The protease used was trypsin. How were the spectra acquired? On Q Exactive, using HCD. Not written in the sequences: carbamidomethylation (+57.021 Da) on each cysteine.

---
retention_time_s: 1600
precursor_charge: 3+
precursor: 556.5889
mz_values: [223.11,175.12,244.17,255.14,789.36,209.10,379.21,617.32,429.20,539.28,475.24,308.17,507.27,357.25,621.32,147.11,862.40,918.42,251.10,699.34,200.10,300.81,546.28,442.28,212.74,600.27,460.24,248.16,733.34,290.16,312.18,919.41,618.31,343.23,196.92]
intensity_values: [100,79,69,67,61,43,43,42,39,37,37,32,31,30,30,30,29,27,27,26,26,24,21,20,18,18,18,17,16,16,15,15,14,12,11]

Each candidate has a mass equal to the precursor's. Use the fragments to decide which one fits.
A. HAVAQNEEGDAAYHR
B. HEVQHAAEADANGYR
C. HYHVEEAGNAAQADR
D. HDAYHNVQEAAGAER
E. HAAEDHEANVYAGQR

Answer: A (HAVAQNEEGDAAYHR). Matched b and y ion counts: 12 for A, 1 for B, 1 for C, 1 for D and 2 for E.

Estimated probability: 0.99
Peaks accounted for:
175.12  y1
200.10  int. AQ
209.10  b2
290.16  b3-H2O
308.17  b3
312.18  y2
379.21  b4
475.24  y3
507.27  b5
546.28  y4
617.32  y5
621.32  b6
733.34  b7-NH3
789.36  y7
918.42  y8
919.41  b9-NH3